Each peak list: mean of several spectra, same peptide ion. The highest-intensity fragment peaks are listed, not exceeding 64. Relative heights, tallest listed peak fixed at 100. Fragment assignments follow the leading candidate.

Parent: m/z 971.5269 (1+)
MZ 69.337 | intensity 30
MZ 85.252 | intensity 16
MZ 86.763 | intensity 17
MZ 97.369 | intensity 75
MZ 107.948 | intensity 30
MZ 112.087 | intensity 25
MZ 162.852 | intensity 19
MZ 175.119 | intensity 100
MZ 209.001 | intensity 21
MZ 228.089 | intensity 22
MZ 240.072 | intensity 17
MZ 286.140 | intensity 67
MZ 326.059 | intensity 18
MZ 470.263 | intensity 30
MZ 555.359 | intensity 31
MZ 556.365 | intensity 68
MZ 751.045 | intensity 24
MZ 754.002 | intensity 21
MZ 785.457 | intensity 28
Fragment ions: 112.087 Imm-R-17, 175.119 y1, 286.140 b3, 470.263 b5, 785.457 y8
Candidates, best first:
1. GEVLAVGNGR, probability 90%
Modifications: none | Share of listed intensity explained: 38% | Source protein: Co-chaperonin GroES (groES, P0A6F9) | Residues: 38-47 | Organism: Escherichia coli | Order taken from the database: G1-E2, L4-A5, V6-G9

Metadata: This one is from Escherichia coli. Precursor fragmentation: HCD.